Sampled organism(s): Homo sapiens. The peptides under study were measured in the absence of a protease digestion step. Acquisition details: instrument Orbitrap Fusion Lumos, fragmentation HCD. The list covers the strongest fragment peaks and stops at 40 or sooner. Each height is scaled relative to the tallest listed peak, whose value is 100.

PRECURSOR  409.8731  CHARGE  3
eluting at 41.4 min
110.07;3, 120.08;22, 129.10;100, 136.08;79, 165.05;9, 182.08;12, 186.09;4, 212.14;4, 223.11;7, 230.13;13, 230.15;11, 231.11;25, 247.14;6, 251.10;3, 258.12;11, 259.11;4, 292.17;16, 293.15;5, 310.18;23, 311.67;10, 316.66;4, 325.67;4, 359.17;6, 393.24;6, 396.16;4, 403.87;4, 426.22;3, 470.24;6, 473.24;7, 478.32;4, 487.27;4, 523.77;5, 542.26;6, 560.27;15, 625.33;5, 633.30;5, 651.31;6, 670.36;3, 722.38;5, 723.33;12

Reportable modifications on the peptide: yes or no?
No.

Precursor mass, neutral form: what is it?
Using (m/z − 1.00728) × 3, the mass is 1226.597 Da.

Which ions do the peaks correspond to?
- 182.08: y1 +Y
- 310.18: y2 +K
- 473.24: y3 +Y
- 560.27: y4 +S
- 723.33: y5 +Y
- 426.22: y6^2 +K
- 523.77: b8^2
- 292.17: y2-H2O
- 293.15: y2-NH3
- 542.26: y4-H2O
- 258.12: b2-H2O
- 259.11: b2-NH3
- 359.17: b3-H2O
- 487.27: b4-H2O
- 651.31: b5-NH3
- 325.67: b5-H2O^2
- 403.87: parent-H2O^3
- 212.14: int(TK-H2O)
- 223.11: int(YS-CO)
- 230.15: int(TK)
- 251.10: int(YS)
- 120.08: F immonium
- 136.08: Y immonium

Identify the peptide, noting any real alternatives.
QFTKYSYKY
Reliability: 99%

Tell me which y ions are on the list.
y1, y2, y3, y4, y5 and y6.

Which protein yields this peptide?
Stabilin-1 (STAB1, Q9NY15), residues 457 to 465.